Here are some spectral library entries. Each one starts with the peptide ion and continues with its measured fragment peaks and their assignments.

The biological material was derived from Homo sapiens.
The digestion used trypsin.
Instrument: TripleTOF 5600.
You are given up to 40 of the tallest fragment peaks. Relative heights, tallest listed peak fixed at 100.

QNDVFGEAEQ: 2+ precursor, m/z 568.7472
543.796 100
258.111 91 y2-H2O
147.077 75 y1
907.512 74
849.468 60
329.149 56 y3-H2O
130.052 55 y1-NH3
358.135 54 b3
807.433 49
670.378 46
843.359 46 b8-H2O
790.342 44 b7
808.467 40
457.204 40 b4
230.113 40
405.179 40 internal-FGEA
440.199 38
241.085 36
661.304 36 b6
230.151 35
347.159 35 y3
395.159 35
359.155 35
412.182 35
432.176 35
201.092 32
773.325 31 b7-NH3
643.299 31
226.085 30 b2-NH3
340.137 30
341.110 30 b3-NH3
604.275 30 b5
990.402 30 b9
1086.586 30
524.256 27
228.133 27
425.228 27
255.150 26
737.417 26
767.445 26
Estimated confidence: 0.99